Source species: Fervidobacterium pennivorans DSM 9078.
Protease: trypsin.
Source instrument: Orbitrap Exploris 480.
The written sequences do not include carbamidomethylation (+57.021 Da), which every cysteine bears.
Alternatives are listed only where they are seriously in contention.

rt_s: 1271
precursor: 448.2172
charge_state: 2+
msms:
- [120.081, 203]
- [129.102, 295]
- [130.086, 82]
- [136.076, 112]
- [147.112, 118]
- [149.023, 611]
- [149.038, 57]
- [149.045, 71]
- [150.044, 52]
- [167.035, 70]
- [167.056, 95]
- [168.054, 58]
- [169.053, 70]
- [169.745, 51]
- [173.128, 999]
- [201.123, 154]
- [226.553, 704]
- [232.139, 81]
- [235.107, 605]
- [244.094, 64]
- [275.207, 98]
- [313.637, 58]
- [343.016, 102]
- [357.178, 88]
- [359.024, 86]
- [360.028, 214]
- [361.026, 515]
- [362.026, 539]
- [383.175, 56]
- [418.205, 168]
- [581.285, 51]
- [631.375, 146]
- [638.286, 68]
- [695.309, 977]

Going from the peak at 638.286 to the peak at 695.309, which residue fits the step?
A gap of 57.023 fits glycine (G), residue mass 57.021.

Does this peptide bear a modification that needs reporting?
No, none.

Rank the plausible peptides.
- SLGGYGEGR: 0.99

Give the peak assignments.
y2 +GR (232.139); y4 +GE (418.205); y6 +GY (638.286); y7 +G (695.309); b2 +SL (201.123); a2 (173.128); int. GEG (244.094); imm Y (136.076)

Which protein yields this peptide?
Carbohydrate ABC transporter substrate-binding protein, CUT1 family (Ferpe_1016, H9UC82), residues 229 to 237.